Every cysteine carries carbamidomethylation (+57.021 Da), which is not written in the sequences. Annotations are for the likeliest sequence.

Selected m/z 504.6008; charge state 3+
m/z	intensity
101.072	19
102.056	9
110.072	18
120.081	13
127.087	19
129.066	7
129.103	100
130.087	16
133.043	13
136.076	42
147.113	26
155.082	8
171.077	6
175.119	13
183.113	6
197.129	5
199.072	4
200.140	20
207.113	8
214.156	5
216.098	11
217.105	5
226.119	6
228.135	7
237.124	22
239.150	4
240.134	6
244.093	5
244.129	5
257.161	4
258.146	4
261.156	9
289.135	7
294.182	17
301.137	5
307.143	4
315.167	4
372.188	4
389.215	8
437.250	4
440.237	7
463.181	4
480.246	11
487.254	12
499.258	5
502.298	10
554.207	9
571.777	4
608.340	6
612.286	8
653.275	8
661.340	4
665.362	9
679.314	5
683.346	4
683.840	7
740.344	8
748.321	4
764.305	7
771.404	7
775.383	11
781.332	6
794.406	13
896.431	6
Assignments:
101.072: Imm-Q
102.056: Imm-E
120.081: Imm-F
129.103: y1-H2O
130.087: y1-NH3
136.076: Imm-Y
147.113: y1
239.150: b2-H2O
240.134: b2-NH3
257.161: b2
294.182: y2
315.167: internal KGE
480.246: y4
571.777: y9^2
608.340: y5
683.346: b11^2
683.840: y11-NH3^2
771.404: y6
Plausible peptides: {"KQLNEQYKGEFK": "confident, 99%"}
Precursor mass error: +1.7 ppm | Backbone bonds with an ion: 7 of 11 | From protein: Acetyltransferase component of pyruvate dehydrogenase complex (LOC116297632, A0A6P8I1U6)

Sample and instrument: Sample: Actinia fragacea. Conditions of this sample: extract: SDT buffer protein extract, trypsin digest. The sample was digested using trypsin. Instrument: Q Exactive HF (fragmentation by HCD).